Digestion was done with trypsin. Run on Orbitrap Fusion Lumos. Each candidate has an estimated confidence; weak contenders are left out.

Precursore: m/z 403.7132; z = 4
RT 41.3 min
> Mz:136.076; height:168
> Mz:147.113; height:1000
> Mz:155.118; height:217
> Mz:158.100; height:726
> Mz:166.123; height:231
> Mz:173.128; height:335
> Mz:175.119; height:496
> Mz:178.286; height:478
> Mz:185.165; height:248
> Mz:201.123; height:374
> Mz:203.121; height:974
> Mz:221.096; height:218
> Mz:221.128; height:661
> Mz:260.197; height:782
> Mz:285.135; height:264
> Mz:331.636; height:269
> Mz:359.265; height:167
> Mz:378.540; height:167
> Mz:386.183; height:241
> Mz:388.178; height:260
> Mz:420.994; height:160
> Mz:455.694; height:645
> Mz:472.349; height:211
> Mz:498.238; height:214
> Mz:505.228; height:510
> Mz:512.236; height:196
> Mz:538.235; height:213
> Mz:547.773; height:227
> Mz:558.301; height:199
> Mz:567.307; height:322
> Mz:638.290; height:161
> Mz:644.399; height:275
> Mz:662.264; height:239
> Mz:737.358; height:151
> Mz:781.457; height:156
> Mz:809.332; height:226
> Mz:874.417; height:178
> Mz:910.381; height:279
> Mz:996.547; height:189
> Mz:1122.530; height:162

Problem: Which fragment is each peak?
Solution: 147.113 y(1) | 203.121 a(2) | 260.197 y(2) | 359.265 y(3) | 378.540 y(10)^3 | 386.183 int(TFH) | 472.349 y(4) | 558.301 y(10)-H2O^2 | 567.307 y(10)^2 | 644.399 y(6) | 781.457 y(7) | 996.547 y(9)

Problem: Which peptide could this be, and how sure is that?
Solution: MVTFHTNHGDIVIK (99%)